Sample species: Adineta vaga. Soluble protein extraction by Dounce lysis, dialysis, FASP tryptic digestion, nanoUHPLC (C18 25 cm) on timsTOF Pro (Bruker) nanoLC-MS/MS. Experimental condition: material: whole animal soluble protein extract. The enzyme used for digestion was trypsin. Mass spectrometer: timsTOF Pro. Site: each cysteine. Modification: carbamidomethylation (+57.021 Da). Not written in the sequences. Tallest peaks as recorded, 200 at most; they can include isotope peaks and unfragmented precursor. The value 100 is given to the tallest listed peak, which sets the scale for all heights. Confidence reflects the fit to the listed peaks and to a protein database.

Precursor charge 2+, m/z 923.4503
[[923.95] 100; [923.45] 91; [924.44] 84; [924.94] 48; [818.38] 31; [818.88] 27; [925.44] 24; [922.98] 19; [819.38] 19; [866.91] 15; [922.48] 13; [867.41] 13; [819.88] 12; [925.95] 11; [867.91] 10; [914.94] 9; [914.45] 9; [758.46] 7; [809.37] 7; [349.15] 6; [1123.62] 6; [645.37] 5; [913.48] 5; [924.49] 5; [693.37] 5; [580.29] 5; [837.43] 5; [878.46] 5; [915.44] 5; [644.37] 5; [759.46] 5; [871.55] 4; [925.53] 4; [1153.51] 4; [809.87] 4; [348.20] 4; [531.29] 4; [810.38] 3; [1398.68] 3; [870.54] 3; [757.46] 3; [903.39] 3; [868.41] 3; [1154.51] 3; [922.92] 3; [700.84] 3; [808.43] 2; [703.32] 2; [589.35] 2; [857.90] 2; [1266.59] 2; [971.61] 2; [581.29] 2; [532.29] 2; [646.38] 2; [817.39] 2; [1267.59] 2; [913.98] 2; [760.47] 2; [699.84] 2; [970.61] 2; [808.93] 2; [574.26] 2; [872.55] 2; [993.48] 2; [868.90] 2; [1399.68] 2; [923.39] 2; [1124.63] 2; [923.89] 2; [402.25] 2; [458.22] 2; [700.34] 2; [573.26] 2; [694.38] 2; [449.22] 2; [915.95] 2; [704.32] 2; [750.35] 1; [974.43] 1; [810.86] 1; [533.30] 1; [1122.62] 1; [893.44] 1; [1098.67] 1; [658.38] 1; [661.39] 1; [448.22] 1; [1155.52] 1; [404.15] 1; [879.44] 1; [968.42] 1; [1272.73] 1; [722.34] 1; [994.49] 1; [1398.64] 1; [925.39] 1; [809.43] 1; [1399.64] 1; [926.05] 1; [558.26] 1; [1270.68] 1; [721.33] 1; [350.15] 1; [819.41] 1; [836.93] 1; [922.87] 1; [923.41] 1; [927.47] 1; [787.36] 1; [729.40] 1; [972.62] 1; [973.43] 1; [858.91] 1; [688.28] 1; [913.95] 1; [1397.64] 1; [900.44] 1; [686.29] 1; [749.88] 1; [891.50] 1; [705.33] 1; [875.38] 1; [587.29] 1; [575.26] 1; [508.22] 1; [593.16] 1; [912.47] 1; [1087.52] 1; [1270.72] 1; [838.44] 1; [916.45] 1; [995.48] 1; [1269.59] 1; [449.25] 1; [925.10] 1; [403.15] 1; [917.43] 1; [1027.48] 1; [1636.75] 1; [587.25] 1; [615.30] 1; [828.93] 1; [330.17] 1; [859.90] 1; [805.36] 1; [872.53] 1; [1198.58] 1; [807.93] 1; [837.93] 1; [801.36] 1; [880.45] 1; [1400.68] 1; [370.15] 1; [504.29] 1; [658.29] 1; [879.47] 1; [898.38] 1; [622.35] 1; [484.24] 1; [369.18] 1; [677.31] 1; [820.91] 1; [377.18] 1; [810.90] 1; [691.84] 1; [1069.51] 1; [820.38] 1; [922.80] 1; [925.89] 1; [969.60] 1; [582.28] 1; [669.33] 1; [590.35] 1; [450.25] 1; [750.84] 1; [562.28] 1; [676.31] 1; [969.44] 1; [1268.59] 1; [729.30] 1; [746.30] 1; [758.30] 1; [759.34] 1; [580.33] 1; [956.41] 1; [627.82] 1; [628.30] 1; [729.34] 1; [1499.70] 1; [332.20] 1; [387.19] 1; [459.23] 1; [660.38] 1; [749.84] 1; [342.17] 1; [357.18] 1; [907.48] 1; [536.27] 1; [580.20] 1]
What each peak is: 923.95 prec++ isotope, 923.45 prec++, 924.44 prec++ 2nd isotope, 924.94 prec++ 3rd isotope, 818.38 y14++, 818.88 y14++ isotope, 819.38 y14++ 2nd isotope, 866.91 y15++, 867.41 y15++ isotope, 819.88 y14++ 3rd isotope, 867.91 y15++ 2nd isotope, 914.94 prec-NH3++, 914.45 prec-H2O++, 809.37 y14-H2O++, 693.37 b6+, 580.29 b5+, 878.46 y8+, 915.44 prec-NH3++ isotope, 1153.51 y10+, 809.87 y14-H2O++ isotope, 348.20 b3+, 810.38 y14-H2O++ 2nd isotope, 868.41 y15++ 3rd isotope, 1154.51 y10+ isotope, 589.35 y5+, 857.90 y15-H2O++, 1266.59 y11+, 581.29 b5+ isotope, 1267.59 y11+ isotope, 993.48 y9+, 694.38 b6+ isotope, 915.95 prec-NH3++ 2nd isotope, 1155.52 y10+ 2nd isotope, 968.42 b8+, 994.49 y9+ isotope, 1398.64 y12+ isotope, 1399.64 y12+ 2nd isotope, 1397.64 y12+, 916.45 prec-NH3++ 3rd isotope, 995.48 y9+ 2nd isotope, 1269.59 y11+ 3rd isotope, 449.25 b4+, 370.15 internal HTM, 590.35 y5+ isotope, 562.28 b5-H2O+, 1268.59 y11+ 2nd isotope, 660.38 y6+, 749.84 y13++
Peptide call: IPHTMICDSMAGLLMR
Est. probability: 99%
Modifications: only the fixed ones
Elemental formula: C77H132N22O22S4
Theoretical neutral mass: 1844.8769 Da
Precursor mass error: +4.9 ppm
Matched intensity: 65%
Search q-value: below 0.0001
Order not shown by the fragments: S9-M10, G12-R16